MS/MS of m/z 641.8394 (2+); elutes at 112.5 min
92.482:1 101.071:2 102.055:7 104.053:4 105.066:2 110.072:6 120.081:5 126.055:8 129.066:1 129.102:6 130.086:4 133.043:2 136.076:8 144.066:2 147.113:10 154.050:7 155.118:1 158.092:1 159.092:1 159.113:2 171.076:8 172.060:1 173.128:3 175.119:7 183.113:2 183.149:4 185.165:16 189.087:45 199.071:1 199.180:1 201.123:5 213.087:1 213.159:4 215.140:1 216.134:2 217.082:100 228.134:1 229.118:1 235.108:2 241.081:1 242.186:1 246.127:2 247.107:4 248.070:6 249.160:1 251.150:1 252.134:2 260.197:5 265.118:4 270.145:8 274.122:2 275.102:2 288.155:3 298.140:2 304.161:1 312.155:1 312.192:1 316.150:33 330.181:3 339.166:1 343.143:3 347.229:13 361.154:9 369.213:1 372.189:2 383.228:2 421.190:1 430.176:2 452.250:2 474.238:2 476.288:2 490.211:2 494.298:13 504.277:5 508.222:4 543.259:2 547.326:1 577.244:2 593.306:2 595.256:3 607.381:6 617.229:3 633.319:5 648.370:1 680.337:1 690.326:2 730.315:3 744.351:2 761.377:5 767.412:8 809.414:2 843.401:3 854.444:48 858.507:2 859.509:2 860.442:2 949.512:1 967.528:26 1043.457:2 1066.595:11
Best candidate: SEVISC(cam)IFSLK
Estimated confidence: near certain, 99%
Calculated mass: 1281.6639 Da | Error: +0.3 ppm | Share of listed intensity explained: 71% | Source protein: Phenylalanine-4-hydroxylase (pah, A0A8C4NXA4) | Location: 40-50 | Species: Dicentrarchus labrax | Neutral mass: 1281.664 Da | Stretches of unproven order: S1-E2
Peak labels:
102.055,imm E
120.081,imm F
129.102,y(1)-H2O+
130.086,y(1)-NH3+
133.043,imm C(cam)
147.113,y(1)+
173.128,IS-CO internal
183.113,IS-H2O internal
185.165,VI-CO internal
189.087,a(2)+
199.071,b(2)-H2O+
201.123,IS internal
213.159,VI internal
217.082,b(2)+
229.118,EV internal
235.108,FS internal
242.186,y(2)-H2O+
246.127,C(cam)I-CO internal
248.070,SC(cam) internal
260.197,y(2)+
274.122,C(cam)I internal
288.155,a(3)+
298.140,b(3)-H2O+
316.150,b(3)+
343.143,ISC(cam)-H2O internal
347.229,y(3)+
361.154,ISC(cam) internal
421.190,C(cam)IF internal
474.238,ISC(cam)I internal
476.288,y(4)-H2O+
494.298,y(4)+
508.222,SC(cam)IF internal
607.381,y(5)+
767.412,y(6)+
854.444,y(7)+
949.512,y(8)-H2O+
967.528,y(8)+
1066.595,y(9)+

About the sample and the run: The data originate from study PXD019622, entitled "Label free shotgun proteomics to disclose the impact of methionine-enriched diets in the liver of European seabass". Sample: Dicentrarchus labrax. Recorded for this sample: material: liver; time: 85 days of feeding. Digestion of the proteins employed trypsin. For these measurements the instrument was Q Exactive.